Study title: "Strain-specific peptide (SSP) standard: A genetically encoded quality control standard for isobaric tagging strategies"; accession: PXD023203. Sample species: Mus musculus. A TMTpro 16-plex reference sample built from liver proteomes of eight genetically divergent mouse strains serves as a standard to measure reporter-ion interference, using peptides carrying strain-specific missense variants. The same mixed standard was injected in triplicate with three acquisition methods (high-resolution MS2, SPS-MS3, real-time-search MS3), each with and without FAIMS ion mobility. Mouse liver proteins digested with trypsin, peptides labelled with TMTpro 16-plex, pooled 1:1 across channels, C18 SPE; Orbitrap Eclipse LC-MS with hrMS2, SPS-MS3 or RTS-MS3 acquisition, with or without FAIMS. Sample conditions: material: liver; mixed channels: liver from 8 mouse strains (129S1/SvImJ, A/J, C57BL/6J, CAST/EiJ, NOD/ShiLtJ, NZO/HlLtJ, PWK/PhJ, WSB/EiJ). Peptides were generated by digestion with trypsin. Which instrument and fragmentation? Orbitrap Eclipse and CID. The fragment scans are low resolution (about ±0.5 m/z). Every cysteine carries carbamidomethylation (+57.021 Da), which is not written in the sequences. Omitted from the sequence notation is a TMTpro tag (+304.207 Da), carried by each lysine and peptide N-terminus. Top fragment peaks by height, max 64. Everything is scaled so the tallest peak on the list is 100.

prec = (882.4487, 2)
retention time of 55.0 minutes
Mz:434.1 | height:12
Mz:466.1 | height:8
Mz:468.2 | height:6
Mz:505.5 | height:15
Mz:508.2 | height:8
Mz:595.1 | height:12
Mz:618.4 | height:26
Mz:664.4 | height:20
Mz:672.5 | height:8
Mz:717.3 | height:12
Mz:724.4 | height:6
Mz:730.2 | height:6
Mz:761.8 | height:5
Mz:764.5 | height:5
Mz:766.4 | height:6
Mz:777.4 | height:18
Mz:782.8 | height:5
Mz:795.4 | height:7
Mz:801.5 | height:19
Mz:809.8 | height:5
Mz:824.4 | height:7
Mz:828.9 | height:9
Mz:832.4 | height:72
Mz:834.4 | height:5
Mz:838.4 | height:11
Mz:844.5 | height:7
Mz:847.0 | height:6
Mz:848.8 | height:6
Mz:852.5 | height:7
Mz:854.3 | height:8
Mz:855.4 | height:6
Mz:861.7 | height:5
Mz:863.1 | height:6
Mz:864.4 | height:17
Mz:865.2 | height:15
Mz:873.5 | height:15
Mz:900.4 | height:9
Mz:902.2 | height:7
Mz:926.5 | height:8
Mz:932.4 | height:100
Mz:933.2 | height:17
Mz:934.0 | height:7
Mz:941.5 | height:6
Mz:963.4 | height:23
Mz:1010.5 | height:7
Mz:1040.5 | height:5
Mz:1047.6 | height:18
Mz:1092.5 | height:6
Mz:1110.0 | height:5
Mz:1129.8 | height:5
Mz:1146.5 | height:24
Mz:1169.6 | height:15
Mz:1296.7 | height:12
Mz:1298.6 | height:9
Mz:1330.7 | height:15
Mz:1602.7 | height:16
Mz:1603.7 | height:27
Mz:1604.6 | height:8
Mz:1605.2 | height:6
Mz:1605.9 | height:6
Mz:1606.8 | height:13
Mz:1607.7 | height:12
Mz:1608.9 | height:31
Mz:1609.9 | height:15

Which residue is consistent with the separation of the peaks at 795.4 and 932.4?
Delta = 137.0; match: histidine (H) (residue mass 137.1).

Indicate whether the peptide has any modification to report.
No, none.

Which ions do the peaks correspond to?
y4: 466.1
y5 +E: 595.1
y6 +E: 724.4
y7 +A: 795.4
y8 +H: 932.4
y9 +D: 1047.6
y10 +V: 1146.5
y12 +AL: 1330.7
b1 +E: 434.1
b2 +A: 505.5
b3 +L: 618.4
b4 +V: 717.3
b5 +D: 832.4
b7 +HA: 1040.5
b8 +E: 1169.6
b9 +E: 1298.6
y7-H2O: 777.4
a6: 941.5
precursor-H2O^2+: 873.5
y8 isotope: 933.2

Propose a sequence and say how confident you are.
* EALVDHAEEFSGR [0.99]

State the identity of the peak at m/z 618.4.
m/z 618.4: b3, the first 3 residues (EAL), charge 1+.

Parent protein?
Cytochrome P450 2A12 (Cyp2a12, P56593), residues 88 to 100.

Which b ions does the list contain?
b1, b2, b3, b4, b5, b7, b8 and b9.

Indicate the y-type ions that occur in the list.
y4, y5, y6, y7, y8, y9, y10 and y12.